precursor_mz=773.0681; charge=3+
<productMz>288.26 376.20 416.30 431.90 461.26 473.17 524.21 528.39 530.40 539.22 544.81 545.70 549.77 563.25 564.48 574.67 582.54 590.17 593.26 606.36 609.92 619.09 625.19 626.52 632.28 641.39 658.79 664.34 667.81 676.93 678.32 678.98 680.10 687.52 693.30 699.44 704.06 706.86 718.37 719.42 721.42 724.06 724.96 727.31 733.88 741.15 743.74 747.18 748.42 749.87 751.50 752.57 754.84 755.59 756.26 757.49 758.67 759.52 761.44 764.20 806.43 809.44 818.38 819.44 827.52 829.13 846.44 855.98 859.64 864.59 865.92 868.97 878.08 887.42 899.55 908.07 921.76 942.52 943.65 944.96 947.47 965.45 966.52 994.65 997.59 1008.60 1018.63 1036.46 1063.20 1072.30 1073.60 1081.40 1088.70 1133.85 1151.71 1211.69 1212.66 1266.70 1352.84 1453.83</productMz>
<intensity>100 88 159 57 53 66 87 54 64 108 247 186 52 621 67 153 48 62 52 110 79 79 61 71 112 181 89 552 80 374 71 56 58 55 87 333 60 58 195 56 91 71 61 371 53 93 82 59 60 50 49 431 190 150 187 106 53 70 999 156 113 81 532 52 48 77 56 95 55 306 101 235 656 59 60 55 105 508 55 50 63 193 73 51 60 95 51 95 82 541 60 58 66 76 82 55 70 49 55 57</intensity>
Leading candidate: (+229.16)-YQATLDSSADATSLTFQIR 0.99
Formula: C98[13C]4H162N25[15N]O35
Matched intensity: 50%
Taxon: Paratrimastix pyriformis
Observed mass: 2316.182 Da
Termini: one end was not made by the enzyme
Residues whose order the peaks leave open: Y1-T4, D6-S7, S8-A9, S13-L14
Peak annotations:
m/z 288.26: y2
m/z 416.30: y3
m/z 563.25: y4
m/z 574.67: b9-18^2
m/z 632.28: b10-18^2
m/z 641.39: b10^2
m/z 664.34: y5
m/z 676.93: b11^2
m/z 693.30: b4
m/z 718.37: b12-18^2
m/z 727.31: b12^2
m/z 756.26: y14^2
m/z 806.43: b5
m/z 818.38: b14-18^2
m/z 827.52: b14^2
m/z 846.44: y7-18
m/z 864.59: y7
m/z 868.97: b15-18^2
m/z 878.08: b15^2
m/z 942.52: b16-18^2
m/z 947.47: y8-18
m/z 965.45: y8
m/z 966.52: y8 iso1
m/z 1008.60: b7
m/z 1036.46: y9
m/z 1063.20: b18-18^2
m/z 1072.30: b18^2
m/z 1151.71: y10
m/z 1453.83: b12

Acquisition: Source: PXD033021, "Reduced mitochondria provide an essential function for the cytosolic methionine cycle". The sample was taken from Paratrimastix pyriformis. Conditions of this sample: material: cells; tmt channels: differential centrifugation subcellular fractions (LOPIT). The protein sample was treated with trypsin for digestion. Instrument: Orbitrap Fusion; fragmentation: CID. MS2 resolution: low (0.5 m/z tolerance).